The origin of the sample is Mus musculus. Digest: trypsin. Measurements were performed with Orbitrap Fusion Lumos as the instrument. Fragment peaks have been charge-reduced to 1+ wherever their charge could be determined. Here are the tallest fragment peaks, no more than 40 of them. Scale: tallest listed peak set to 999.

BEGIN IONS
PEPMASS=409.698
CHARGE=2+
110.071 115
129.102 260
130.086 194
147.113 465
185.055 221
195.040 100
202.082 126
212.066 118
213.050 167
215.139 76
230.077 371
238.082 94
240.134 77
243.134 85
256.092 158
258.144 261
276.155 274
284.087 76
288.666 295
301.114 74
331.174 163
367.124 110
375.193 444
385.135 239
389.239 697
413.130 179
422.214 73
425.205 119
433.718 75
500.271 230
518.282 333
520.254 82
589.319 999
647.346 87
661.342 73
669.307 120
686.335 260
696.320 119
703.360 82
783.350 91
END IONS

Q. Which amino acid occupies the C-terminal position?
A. K, that is, lysine.

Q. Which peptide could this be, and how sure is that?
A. DNAELEK
Estimated confidence: 0.99

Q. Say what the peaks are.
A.
147.113  y1
276.155  y2
389.239  y3
518.282  y4
589.319  y5
703.360  y6
230.077  b2
301.114  b3
129.102  y1-18
130.086  y1-17
258.144  y2-18
500.271  y4-18
686.335  y6-17
212.066  b2-18
213.050  b2-17
284.087  b3-17
413.130  b4-17
202.082  a2
215.139  internal EL-28
243.134  internal EL

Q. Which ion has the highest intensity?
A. m/z 589.319 is assigned as y5, that is, the last 5 residues (AELEK), charge 1+.

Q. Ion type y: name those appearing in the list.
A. y1, y2, y3, y4, y5 and y6.